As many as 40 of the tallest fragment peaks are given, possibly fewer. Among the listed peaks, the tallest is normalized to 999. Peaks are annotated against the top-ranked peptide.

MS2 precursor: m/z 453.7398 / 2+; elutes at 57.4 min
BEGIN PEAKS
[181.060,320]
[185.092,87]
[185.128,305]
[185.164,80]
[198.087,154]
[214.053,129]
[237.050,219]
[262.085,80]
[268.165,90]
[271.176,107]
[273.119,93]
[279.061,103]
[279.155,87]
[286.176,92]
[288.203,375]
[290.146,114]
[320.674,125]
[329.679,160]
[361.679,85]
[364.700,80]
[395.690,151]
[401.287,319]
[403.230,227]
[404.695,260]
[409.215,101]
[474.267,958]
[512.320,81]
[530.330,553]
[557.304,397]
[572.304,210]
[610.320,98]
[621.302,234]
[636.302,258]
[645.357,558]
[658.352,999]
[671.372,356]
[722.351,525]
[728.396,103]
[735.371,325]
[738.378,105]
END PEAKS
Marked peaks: y2 +DR = 290.146; y3 +I = 403.230; y4 +A = 474.267; y5 +M[Oxidation] = 621.302; y6 +T = 722.351; y6 2+ = 361.679; b2 +AL = 185.128; b3 +T = 286.176; y2-NH3 = 273.119; y5-CH4SO = 557.304; y6-CH4SO = 658.352; y6-CH4SO 2+ = 329.679; y7-H2O 2+ = 409.215; b3-H2O = 268.165
Proposed peptide: ALTM[Oxidation]AIDR, probability 0.99
PTMs: oxidation on M4 | Chemical formula: C37H67N11O13S | Mass error: +1.1 ppm | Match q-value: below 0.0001 | Source protein: Peptide ABC transporter, periplasmic peptide-binding protein (CT1632, Q8KBZ8)

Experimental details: Material from Chlorobaculum tepidum TLS was analysed. Sample details: material: whole cell lysate; time: 40 hours post incubation. Digestion was done with trypsin. Fragmented using HCD.